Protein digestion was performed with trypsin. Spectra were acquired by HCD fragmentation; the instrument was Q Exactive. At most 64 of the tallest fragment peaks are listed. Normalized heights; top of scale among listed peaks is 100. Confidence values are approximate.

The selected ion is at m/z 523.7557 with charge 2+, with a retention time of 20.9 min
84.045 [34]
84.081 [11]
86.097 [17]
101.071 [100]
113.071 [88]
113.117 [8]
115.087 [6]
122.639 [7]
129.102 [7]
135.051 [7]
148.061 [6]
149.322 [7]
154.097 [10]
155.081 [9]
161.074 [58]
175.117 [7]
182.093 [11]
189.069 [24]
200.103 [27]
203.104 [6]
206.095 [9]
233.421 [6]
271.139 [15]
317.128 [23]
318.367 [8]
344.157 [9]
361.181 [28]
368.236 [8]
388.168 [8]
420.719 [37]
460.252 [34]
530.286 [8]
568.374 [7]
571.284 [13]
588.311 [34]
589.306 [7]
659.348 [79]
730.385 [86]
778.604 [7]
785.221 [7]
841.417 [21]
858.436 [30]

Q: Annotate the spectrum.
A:
* 148.061 = y1
* 361.181 = y3
* 460.252 = y4
* 588.311 = y5
* 659.348 = y6
* 730.385 = y7
* 858.436 = y8
* 189.069 = b2
* 317.128 = b3
* 388.168 = b4
* 344.157 = y3-NH3
* 571.284 = y5-NH3
* 841.417 = y8-NH3
* 420.719 = y8-H2O(2+)
* 161.074 = a2
* 200.103 = int QA
* 271.139 = int QAA
* 84.045 = imm E-H2O
* 101.071 = imm Q

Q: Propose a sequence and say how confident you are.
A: GMQAAQVRGE (99%)

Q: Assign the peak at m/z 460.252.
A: The ion at m/z 460.252 is y4, corresponding to the last 4 residues (VRGE), charge 1+.

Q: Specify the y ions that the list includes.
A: y1, y3, y4, y5, y6, y7 and y8.

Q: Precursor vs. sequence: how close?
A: Theoretical m/z 523.7560; mass error -0.6 ppm.

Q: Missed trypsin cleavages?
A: Cleavage was missed after R8, for a total of 1.